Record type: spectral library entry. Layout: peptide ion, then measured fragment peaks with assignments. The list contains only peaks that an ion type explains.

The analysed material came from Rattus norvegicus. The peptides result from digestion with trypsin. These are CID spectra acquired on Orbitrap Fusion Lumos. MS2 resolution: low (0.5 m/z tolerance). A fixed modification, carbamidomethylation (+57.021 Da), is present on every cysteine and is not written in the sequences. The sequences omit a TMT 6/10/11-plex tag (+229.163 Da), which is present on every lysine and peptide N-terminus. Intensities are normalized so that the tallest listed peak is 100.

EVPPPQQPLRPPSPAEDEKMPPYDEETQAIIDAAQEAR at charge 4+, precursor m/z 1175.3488
m/z 359.26 (I=10) b1
m/z 430.31 (I=5) a2
m/z 458.30 (I=18) b2
m/z 645.39 (I=33) y6
m/z 646.29 (I=8) y6+i
m/z 686.39 (I=8) b10(2+)
m/z 760.36 (I=5) y7
m/z 851.47 (I=20) b19(3+)
m/z 873.45 (I=13) y8
m/z 874.43 (I=5) y8+i
m/z 895.13 (I=56) b20(3+)
m/z 927.47 (I=10) b21(3+)
m/z 986.59 (I=14) y9
m/z 1005.65 (I=6) b7
m/z 1009.32 (I=32) y18(2+)
m/z 1014.11 (I=10) b23(3+)
m/z 1033.36 (I=39) b17(2+)
m/z 1052.69 (I=100) b24(3+)
m/z 1057.52 (I=9) y10
m/z 1095.62 (I=10) b25(3+)
m/z 1138.42 (I=9) b26(3+)
m/z 1215.02 (I=11) b28(3+)
m/z 1253.58 (I=12) y20(2+)
m/z 1276.43 (I=24) b19(2+)
m/z 1286.75 (I=8) y12
m/z 1287.64 (I=7) y12+i
m/z 1308.75 (I=9) y21-H2O(2+)
m/z 1317.96 (I=41) y21(2+)
m/z 1342.15 (I=34) b20(2+)
m/z 1350.08 (I=27) y34(3+)
m/z 1352.49 (I=69) b32(3+)
m/z 1414.69 (I=44) y36(3+)
m/z 1514.91 (I=22) y25-H2O(2+)
m/z 1544.84 (I=24) y14
m/z 1545.83 (I=19) y14+i
Conf.: 0.99

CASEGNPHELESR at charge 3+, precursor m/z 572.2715
m/z 175.14 (I=6) y1
m/z 262.13 (I=30) y2
m/z 434.41 (I=66) y7(2+)
m/z 504.17 (I=20) y4
m/z 519.99 (I=46) y9(2+)
m/z 541.73 (I=28) b8(2+)
m/z 548.32 (I=14) b3
m/z 566.58 (I=100) prec-H2O(3+)
m/z 606.24 (I=32) b9(2+)
m/z 633.29 (I=23) y5
m/z 634.23 (I=11) y5+i
m/z 662.85 (I=19) b10(2+)
m/z 677.29 (I=23) b4
m/z 727.48 (I=79) b11(2+)
m/z 734.33 (I=12) b5
m/z 735.29 (I=5) b5+i
m/z 770.96 (I=15) b12(2+)
m/z 848.28 (I=26) b6
m/z 867.42 (I=21) y7
m/z 868.44 (I=7) y7+i
Conf.: 0.99

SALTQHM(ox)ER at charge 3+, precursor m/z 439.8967
m/z 175.09 (I=35) y1
m/z 388.24 (I=55) b2
m/z 451.16 (I=46) y3
m/z 588.26 (I=100) y4
m/z 589.11 (I=28) y4+i
m/z 602.34 (I=44) b4
m/z 730.39 (I=52) b5
m/z 731.29 (I=14) b5+i
Conf.: 0.99